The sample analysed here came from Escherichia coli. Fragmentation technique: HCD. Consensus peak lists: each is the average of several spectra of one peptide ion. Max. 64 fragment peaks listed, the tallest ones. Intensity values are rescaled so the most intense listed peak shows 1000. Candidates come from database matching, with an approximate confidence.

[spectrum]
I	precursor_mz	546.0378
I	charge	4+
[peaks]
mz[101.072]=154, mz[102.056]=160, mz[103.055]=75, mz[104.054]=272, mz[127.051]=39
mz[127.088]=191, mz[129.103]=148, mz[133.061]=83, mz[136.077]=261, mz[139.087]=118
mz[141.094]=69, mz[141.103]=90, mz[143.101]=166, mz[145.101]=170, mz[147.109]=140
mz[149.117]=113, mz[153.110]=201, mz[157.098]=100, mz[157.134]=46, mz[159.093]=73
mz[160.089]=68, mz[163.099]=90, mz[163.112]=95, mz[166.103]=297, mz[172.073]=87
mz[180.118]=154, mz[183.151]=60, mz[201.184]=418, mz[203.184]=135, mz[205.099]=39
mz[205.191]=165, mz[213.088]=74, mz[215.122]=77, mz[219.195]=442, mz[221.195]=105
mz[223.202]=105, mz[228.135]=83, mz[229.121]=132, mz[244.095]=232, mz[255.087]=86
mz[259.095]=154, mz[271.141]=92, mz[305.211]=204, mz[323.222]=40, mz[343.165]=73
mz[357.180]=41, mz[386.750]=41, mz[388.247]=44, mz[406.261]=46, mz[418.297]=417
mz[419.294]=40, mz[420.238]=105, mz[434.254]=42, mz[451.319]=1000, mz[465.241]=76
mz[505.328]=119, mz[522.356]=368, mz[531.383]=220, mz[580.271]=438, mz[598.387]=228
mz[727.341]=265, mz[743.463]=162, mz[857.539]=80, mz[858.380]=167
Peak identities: 451.319 is y1 | 580.271 is b2 | 104.054 is Imm-M | 727.341 is b3 | 598.387 is y2 | 305.211 is intact tag | 858.380 is b4 | 101.072 is Imm-Q | 271.141 is internal VGN | 465.241 is b1 | 343.165 is internal DQV | 357.180 is internal LDQ
Top hit: [iTRAQ8plex]-C[Carbamidomethyl]DFMLDQVGNVFK[iTRAQ8plex], confident
Theoretical neutral mass: 2180.1220 Da
Matched intensity: 30%
Organism: Escherichia coli
Residues the ladder does not order: L5-V11